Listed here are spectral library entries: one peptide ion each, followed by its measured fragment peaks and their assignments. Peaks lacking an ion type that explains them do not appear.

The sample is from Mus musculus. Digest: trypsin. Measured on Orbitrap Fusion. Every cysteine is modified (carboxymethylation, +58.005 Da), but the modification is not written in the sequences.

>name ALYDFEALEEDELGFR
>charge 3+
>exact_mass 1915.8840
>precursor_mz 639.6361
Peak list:
157.134 | 502 <a2>,
175.120 | 307 <y1>,
185.129 | 226 <b2>,
201.087 | 72 <internal EA>,
235.110 | 57 <internal DF-CO>,
243.135 | 159 <internal LE>,
245.079 | 165 <internal ED>,
259.096 | 66 <internal EE>,
263.105 | 73 <internal DF>,
277.121 | 115 <internal FE>,
279.099 | 158 <internal YD>,
322.190 | 173 <y2>,
348.158 | 234 <internal FEA>,
379.212 | 999 <y3>,
463.189 | 190 <internal DFEA>,
475.271 | 112 <y4-NH3>,
492.298 | 607 <y4>,
603.326 | 119 <y5-H2O>,
610.292 | 108 <b5>,
621.340 | 565 <y5>,
718.362 | 66 <y6-H2O>,
736.369 | 800 <y6>,
739.338 | 145 <b6>,
792.355 | 80 <b7-H2O>,
810.377 | 218 <b7>,
847.405 | 160 <y7-H2O>,
865.412 | 921 <y7>,
923.460 | 98 <b8>,
976.448 | 282 <y8-H2O>,
994.454 | 790 <y8>,
1107.542 | 243 <y9>,
1178.586 | 171 <y10>
P(correct): 0.99